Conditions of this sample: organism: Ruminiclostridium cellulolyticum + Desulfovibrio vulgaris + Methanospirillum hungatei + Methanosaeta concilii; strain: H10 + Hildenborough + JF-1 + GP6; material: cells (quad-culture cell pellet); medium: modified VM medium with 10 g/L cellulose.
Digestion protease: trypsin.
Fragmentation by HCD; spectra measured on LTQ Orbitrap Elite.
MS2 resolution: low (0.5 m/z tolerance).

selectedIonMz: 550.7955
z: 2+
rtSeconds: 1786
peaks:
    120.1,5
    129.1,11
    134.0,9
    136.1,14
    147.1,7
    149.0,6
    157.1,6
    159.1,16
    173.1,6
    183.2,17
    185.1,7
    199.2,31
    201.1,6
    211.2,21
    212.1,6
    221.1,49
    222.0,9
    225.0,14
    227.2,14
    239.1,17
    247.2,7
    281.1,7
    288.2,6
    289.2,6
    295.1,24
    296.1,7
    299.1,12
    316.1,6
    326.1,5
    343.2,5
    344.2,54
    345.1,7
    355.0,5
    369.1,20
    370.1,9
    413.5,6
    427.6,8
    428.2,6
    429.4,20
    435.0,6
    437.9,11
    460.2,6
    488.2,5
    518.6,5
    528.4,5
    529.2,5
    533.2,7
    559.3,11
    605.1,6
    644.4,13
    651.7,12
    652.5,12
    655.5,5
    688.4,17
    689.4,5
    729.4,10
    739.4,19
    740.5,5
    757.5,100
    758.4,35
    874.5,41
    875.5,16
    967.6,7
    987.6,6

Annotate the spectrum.
134.0 y1; 247.2 y2; 344.2 y3; 758.4 y7; 343.2 b3; 644.4 b6; 757.5 b7; 967.6 b9; 739.4 b7-18; 559.3 a5; 729.4 a7; 740.5 b7-18 13C

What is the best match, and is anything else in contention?
1. KTIDEGLPLD [firm]

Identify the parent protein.
Glutamine synthetase catalytic region (Ccel_0561, B8I719, Ruminiclostridium cellulolyticum), residues 32 to 41.